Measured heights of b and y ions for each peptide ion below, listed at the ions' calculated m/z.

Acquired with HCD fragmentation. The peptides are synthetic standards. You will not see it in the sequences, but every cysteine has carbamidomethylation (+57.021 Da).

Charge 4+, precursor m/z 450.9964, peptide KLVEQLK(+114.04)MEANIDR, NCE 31
175.1190 67 y1+
202.1186 7 y3++
242.1863 11 b2+
259.1401 3 y4++
290.1459 100 y2+
299.6816 6 b5++
341.2547 43 b3+
356.2236 8 b6++
403.2299 85 y3+
470.2973 33 b4+
477.2926 9 b7++
517.2729 77 y4+
545.7691 46 y8++
588.3100 50 y5+
598.3559 46 b5+
602.3112 16 y9++
607.3341 4 b9++
711.4399 39 b6+
717.3526 51 y6+
848.3931 39 y7+
953.5778 5 b7+

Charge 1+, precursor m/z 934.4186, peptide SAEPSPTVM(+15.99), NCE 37
159.0764 21 b2+
166.0532 58 y1+
265.1216 79 y2+
288.1190 11 b3+
366.1693 9 y3+
463.2221 100 y4+
472.2038 2 b5+
550.2542 7 y5+
647.3069 11 y6+
769.3727 2 b8+

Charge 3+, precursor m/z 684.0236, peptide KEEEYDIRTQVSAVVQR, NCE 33
175.1190 20 y1+
258.1448 5 b2+
303.1775 3 y2+
387.1874 2 b3+
402.2459 3 y3+
501.3144 2 y4+
532.2563 1 b8++
572.3515 6 y5+
628.8753 100 y11++
659.3835 8 y6+
686.3888 8 y12++
758.4519 4 y7+
767.9205 16 y13++
775.3783 3 b13++
794.3203 8 b6+
832.4418 16 y14++
886.5105 3 y8+
896.9630 40 y15++
961.4843 41 y16++
987.5582 4 y9+

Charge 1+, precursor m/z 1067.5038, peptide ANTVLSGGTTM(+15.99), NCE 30
166.0532 27 y1+
186.0873 19 b2+
267.1009 100 y2+
287.1350 45 b3+
368.1486 22 y3+
386.2034 32 b4+
425.1701 19 y4+
482.1915 33 y5+
569.2236 59 y6+
682.3076 50 y7+

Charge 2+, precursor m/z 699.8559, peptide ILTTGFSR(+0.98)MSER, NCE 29
175.1190 6 y1+
227.1754 66 b2+
304.1616 4 y2+
328.2231 17 b3+
391.1936 14 y3+
457.2134 1 y7++
485.7242 2 y8++
486.2922 1 b5+
522.2341 23 y4+
536.2480 10 y9++
586.7719 16 y10++
612.8001 6 b11++
643.3139 9 y11++
679.3192 10 y5+
766.3512 40 y6+
913.4196 25 y7+
970.4411 67 y8+
1071.4888 51 y9+
1172.5365 100 y10+
1285.6205 9 y11+

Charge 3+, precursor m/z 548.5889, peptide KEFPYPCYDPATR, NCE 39
175.1190 12 y1+
222.6319 5 y4++
258.1448 4 b2+
276.1666 3 y2+
347.2037 7 y3+
405.2133 11 b3+
444.2565 100 y4+
490.2187 2 y8++
502.2660 7 b4+
559.2834 6 y5+
665.3293 16 b5+
722.3468 9 y6+
882.3774 10 y7+
922.4128 1 b7+
979.4302 6 y8+

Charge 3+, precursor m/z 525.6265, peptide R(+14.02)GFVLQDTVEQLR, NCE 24
175.1190 9 y1+
273.1557 2 y4++
288.2030 11 y2+
294.1868 17 b5++
322.6899 10 y5++
358.2161 15 b6++
373.2138 5 y6++
375.2139 4 b3+
415.7296 11 b7++
416.2616 14 y3+
466.2534 21 b8++
474.2823 92 b4+
494.7565 8 y8++
545.3042 100 y4+
587.3664 74 b5+
644.3726 54 y5+
715.4250 24 b6+
745.4203 31 y6+
830.4519 23 b7+
860.4472 61 y7+
931.4996 12 b8+
988.5058 12 y8+
1030.5680 3 b9+